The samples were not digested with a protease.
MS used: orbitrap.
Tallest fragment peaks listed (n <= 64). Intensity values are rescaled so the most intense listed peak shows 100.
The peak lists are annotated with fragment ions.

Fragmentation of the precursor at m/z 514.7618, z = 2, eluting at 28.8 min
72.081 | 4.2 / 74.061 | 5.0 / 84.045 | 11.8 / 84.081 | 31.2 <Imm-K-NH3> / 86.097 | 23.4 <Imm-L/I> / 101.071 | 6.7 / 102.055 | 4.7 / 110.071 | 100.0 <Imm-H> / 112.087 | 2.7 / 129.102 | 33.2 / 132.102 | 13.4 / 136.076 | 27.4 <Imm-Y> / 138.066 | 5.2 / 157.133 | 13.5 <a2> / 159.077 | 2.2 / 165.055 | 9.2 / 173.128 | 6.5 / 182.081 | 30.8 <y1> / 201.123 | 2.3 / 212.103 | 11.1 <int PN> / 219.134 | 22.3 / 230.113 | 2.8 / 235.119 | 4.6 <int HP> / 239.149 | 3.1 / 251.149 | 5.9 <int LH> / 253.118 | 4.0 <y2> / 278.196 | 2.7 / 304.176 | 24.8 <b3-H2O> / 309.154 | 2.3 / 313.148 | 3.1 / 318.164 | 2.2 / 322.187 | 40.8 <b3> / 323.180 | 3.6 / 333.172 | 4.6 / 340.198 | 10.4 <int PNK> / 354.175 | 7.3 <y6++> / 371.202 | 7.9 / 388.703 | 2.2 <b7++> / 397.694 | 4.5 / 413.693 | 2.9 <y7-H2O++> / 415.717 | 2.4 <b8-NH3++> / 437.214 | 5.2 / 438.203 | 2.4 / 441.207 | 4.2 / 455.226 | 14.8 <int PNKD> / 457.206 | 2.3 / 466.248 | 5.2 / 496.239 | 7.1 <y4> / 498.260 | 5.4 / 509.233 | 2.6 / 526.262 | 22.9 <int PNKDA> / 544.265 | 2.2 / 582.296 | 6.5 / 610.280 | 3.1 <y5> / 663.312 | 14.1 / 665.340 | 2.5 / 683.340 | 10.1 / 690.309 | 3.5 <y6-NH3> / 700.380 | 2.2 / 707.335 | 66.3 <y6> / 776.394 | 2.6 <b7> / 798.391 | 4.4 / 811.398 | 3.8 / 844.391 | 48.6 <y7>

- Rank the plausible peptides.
  ALHPNKDAY
Confidence in the match: almost certain, 99%